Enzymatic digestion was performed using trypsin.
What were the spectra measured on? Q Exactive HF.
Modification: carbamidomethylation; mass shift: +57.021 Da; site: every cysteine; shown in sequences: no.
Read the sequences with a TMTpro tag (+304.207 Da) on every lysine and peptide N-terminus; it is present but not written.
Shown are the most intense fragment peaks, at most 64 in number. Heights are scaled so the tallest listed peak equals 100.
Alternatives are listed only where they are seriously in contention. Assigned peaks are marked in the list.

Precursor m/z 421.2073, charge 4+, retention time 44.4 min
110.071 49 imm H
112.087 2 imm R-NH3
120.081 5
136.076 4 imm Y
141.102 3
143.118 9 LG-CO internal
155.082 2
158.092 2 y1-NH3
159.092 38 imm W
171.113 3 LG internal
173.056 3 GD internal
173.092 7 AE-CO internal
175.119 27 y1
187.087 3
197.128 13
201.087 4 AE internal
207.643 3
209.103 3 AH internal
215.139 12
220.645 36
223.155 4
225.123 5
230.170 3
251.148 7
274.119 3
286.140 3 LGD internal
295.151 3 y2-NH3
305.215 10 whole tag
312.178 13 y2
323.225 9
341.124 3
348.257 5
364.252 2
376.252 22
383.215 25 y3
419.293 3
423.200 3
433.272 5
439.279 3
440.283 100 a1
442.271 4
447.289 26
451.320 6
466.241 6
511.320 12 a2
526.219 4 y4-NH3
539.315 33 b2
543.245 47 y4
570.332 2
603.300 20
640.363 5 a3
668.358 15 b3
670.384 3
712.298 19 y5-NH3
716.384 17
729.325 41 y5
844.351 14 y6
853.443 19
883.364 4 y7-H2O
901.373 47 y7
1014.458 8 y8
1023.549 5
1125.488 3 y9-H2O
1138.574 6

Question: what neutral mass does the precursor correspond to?
Neutral mass: 1680.800 Da; formula: (m/z − 1.00728) × 4.

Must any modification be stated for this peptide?
None.

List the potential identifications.
YAELGDWCAHR
Estimated probability: 98%

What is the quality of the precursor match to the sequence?
Against the calculated m/z of 421.2074, the error is -0.1 ppm.